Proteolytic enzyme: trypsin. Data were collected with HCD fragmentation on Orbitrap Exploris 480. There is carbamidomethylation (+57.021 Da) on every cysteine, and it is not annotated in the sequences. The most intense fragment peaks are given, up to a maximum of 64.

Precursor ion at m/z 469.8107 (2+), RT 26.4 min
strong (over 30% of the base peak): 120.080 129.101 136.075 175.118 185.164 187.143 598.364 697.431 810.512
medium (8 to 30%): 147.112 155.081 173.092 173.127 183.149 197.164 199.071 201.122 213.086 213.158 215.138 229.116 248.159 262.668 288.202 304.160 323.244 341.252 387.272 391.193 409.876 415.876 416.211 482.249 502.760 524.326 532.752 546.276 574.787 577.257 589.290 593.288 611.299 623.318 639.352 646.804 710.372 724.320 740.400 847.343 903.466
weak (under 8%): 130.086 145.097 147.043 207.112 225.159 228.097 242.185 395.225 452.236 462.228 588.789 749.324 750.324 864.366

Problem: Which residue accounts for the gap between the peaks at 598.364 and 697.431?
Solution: Gap of 99.067 observed, consistent with residue mass 99.068 for valine (V).

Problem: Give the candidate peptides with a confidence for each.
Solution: KLVPNLVR
Assignment confidence: 0.98

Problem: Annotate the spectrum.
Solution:
y1	175.118
b2-NH3	225.159
b2	242.185
b3-H2O	323.244
b3	341.252
y3	387.272
y5	598.364
y6	697.431
y7	810.512

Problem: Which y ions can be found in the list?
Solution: y1, y3, y5, y6 and y7.